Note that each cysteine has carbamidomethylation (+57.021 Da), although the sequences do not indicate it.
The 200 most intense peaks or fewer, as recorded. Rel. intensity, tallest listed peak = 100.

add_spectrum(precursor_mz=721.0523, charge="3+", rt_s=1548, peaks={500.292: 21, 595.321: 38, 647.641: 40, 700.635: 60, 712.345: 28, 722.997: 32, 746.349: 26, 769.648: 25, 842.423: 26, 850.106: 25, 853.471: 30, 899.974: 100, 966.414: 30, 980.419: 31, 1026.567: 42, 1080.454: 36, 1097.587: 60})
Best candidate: FSKPYVDQVATTTKPHVDK (60%)
Neutral mass: 2160.135 Da
Peak labels: 899.97 y16++; 1097.59 y10; 1026.57 y9; 595.32 y5; 842.42 y15-H2O++

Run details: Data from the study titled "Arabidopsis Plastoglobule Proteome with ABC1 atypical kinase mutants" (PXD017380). The sample was prepared from Arabidopsis thaliana. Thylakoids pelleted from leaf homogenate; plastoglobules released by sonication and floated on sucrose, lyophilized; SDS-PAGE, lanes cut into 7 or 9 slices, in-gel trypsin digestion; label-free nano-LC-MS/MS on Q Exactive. Experimental condition: strain: Col-0; time: 2.5 weeks growth; medium: soil, 16 hour photoperiod. Proteolytic enzyme: trypsin. Data were collected on Q Exactive.